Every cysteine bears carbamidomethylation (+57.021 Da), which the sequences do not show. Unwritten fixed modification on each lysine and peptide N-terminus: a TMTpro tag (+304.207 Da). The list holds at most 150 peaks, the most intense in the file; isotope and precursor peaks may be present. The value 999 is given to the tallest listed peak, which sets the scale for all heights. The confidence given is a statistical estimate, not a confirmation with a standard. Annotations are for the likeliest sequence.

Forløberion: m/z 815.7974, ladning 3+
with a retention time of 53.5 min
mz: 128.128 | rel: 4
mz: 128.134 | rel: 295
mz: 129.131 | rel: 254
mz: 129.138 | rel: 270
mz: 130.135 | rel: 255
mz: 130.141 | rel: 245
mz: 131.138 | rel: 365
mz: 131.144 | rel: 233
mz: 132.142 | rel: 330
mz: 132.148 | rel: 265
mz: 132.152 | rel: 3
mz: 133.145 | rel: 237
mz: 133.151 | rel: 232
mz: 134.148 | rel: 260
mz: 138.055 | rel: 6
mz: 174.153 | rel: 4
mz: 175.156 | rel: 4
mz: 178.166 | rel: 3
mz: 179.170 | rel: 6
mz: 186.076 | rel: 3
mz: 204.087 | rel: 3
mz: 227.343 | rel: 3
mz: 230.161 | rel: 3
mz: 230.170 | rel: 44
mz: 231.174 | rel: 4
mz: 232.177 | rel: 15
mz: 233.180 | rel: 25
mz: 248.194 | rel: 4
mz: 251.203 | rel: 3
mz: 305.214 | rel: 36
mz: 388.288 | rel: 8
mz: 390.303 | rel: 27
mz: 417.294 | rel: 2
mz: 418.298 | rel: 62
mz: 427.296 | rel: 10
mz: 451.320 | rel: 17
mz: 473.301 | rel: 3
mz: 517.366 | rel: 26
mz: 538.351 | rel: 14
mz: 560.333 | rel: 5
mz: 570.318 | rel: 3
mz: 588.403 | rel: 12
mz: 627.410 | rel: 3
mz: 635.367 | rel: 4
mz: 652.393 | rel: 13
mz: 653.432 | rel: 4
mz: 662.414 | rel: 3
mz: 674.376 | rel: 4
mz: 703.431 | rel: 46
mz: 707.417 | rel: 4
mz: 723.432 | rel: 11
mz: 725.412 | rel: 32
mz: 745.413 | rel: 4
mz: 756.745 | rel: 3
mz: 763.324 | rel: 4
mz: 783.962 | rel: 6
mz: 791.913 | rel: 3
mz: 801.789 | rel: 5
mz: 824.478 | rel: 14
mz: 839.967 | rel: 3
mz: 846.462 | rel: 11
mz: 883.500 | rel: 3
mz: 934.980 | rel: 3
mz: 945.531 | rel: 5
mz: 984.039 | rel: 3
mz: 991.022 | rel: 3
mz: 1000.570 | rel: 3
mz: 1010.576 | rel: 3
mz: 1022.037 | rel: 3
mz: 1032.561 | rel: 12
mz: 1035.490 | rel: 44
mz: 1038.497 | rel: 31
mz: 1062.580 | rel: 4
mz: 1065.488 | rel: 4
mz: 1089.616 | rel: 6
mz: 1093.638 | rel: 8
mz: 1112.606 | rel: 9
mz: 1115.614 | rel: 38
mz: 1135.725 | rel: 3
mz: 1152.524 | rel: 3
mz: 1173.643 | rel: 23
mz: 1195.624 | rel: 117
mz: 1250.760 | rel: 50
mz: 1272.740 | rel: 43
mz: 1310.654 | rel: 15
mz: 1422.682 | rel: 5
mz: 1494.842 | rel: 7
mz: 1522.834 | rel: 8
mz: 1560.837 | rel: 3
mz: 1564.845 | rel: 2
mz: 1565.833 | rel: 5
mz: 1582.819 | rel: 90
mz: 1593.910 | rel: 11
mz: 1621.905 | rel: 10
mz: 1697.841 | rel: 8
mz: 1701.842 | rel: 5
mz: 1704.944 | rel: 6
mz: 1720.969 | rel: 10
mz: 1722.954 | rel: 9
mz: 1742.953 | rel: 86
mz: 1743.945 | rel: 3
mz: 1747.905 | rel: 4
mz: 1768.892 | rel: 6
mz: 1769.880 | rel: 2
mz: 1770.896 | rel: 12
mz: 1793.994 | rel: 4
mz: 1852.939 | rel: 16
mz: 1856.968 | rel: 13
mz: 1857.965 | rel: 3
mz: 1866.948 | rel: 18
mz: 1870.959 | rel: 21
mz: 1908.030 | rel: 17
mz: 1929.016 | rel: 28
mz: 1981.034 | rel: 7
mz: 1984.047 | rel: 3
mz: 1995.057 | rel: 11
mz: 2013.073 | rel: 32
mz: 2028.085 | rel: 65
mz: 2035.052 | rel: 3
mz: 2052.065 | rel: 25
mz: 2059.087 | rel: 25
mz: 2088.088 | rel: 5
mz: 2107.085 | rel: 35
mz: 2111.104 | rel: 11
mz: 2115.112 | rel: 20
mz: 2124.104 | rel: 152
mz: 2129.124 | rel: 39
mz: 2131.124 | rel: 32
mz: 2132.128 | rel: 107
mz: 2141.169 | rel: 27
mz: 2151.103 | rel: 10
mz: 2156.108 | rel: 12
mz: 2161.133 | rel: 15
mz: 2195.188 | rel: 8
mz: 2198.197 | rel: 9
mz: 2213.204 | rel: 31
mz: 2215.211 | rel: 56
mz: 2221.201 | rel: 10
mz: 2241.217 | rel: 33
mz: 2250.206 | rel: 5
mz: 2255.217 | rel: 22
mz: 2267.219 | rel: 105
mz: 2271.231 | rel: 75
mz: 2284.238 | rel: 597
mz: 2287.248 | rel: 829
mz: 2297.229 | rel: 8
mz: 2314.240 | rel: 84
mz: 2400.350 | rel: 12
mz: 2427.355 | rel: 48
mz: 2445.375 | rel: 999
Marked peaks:
* 128.128 = reporter ion
* 128.134 = reporter ion
* 129.131 = reporter ion
* 129.138 = reporter ion
* 130.135 = reporter ion
* 130.141 = reporter ion
* 131.138 = reporter ion
* 131.144 = reporter ion
* 132.142 = reporter ion
* 132.148 = reporter ion
* 132.152 = reporter ion
* 133.145 = reporter ion
* 133.151 = reporter ion
* 134.148 = reporter ion
* 305.214 = whole tag
* 390.303 = a1+
* 418.298 = b1+
* 451.320 = y1+
* 517.366 = b2+
* 538.351 = y2+
* 588.403 = b3+
* 635.367 = y3-NH3+
* 652.393 = y3+
* 703.431 = b4+
* 723.432 = y4+
* 824.478 = y5+
* 1010.576 = y7+
* 1135.725 = b5+
* 1173.643 = y8+
* 1272.740 = b6+
* 1310.654 = y9+
* 1494.842 = a8+
* 1522.834 = b8+
* 1593.910 = a9+
* 1621.905 = b9+
* 1704.944 = b10-H2O+
* 1722.954 = b10+
* 1742.953 = y10+
* 1743.945 = y10+ M+1
* 1793.994 = b11+
* 1908.030 = b12+
* 1929.016 = y12+
* 1995.057 = b13+
* 2028.085 = y13+
* 2445.375 = precursor+
Peptide candidates: {"IVADKDYSVTANSK plus a sodium ion in place of a proton (+21.982 Da), site not determined": 0.40}
Measured neutral mass: 2444.370 Da

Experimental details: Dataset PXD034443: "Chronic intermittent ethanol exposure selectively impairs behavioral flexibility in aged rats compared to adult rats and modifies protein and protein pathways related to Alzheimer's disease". Organism: Rattus norvegicus. Sample conditions: material: hippocampus; time: aged (70 weeks old at start); tmt mix: ethanol gavage and water gavage rats; fraction: 10. Digestion protease: trypsin. These spectra were measured on Q Exactive HF.